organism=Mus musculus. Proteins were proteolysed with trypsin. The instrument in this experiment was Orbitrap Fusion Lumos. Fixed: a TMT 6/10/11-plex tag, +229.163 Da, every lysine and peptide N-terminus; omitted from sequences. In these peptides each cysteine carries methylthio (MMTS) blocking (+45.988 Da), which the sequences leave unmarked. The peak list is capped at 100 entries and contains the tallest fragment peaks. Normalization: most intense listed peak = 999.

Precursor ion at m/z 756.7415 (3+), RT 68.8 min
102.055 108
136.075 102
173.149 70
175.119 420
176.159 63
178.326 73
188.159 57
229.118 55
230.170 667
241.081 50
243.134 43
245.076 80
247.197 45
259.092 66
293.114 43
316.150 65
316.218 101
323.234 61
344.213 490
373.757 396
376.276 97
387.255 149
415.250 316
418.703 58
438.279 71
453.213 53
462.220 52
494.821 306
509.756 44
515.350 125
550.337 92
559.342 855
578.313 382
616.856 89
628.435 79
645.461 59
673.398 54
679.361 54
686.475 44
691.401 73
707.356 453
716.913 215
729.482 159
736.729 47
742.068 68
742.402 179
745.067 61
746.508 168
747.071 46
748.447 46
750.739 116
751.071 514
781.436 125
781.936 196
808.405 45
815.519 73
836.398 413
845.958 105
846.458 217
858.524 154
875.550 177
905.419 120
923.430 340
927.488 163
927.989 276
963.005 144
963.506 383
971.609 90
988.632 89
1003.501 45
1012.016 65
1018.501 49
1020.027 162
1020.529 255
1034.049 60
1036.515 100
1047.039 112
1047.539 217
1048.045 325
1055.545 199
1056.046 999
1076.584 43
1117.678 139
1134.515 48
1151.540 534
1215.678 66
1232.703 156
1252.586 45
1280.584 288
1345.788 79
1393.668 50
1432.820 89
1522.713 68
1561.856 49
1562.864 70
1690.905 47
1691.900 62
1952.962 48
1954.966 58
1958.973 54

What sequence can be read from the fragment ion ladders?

The precursor ion at m/z 756.7415 carries charge 3+, so its neutral mass is 2267.203 Da.

Reading from the C-terminal end, the y series starts at water plus a proton (19.018):
y1 175.119: +156.101 = R
y3 645.461: +470.342 = a gap, perhaps K(+229.16) + L/I
y4 746.508: +101.047 = T
y5 875.550: +129.042 = E
y6 988.632: +113.082 = L/I
y7 1117.678: +129.046 = a mass that would fit E
y8 1232.703: +115.025 = D
y9 1345.788: +113.085 = L/I
y10 1432.820: +87.032 = S
y11 1561.856: +129.036 = E
y12 1690.905: +129.049 = E
Step from the last y ion to MH+: 577.30 = a stretch that the mass alone does not identify

b series, reading in from the N-terminus, initial value a proton (1.007):
b1 344.213: +343.206 = N with the terminal +229.16
b2 415.250: +71.037 = A
b3 578.313: +163.063 = Y
b4 707.356: +129.043 = E
b5 836.398: +129.042 = E
b6 923.430: +87.032 = S
b7 1036.515: +113.085 = L/I
b8 1151.540: +115.025 = D
b9 1280.584: +129.044 = a mass that would fit E
b10 1393.668: +113.084 = L/I
b11 1522.713: +129.045 = E

Putting the steps together: NAYEESLD[gap 129.044]LET[gap 470.342]R. This is not a full sequence. Any L could be I.

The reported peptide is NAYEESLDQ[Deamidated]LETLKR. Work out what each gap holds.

Gap 129.044 -> Q[Deamidated] (129.043)
Gap 470.342 -> LK[TMT6plex] (470.342)
The whole peptide comes to 2267.205 Da, against 2267.203 measured.

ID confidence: 0.99
Assignments:
102.055	imm. E
136.075	imm. Y
175.119	y1
229.118	int(LD)
230.170	intact tag
241.081	int(EE-H2O)
243.134	int(Q[Deamidated]L)
245.076	int(DQ[Deamidated])
259.092	int(EE)
293.114	int(YE)
316.150	int(SLD)
316.218	a1
323.234	y3++
344.213	b1
373.757	y4++
387.255	a2
415.250	b2
438.279	y5++
494.821	y6++
515.350	y2-NH3
550.337	y7-H2O++
559.342	y7++
578.313	b3
616.856	y8++
628.435	y3-NH3
645.461	y3
673.398	y9++
679.361	a4
707.356	b4
716.913	y10++
729.482	y4-NH3
746.508	y4
750.739	parent-H2O+++
751.071	parent-NH3+++
781.436	y11++
781.936	y11++ isotope
808.405	a5
836.398	b5
845.958	y12++
858.524	y5-NH3
875.550	y5
905.419	b6-H2O
923.430	b6
927.488	y13++
927.989	y13++ isotope
963.005	y14++
971.609	y6-NH3
988.632	y6
1018.501	b7-H2O
1036.515	b7
1117.678	y7
1134.515	b8-NH3
1151.540	b8
1215.678	y8-NH3
1232.703	y8
1252.586	a9
1280.584	b9
1345.788	y9
1393.668	b10
1432.820	y10
1522.713	b11
1561.856	y11
1562.864	y11 isotope
1690.905	y12
1691.900	y12 isotope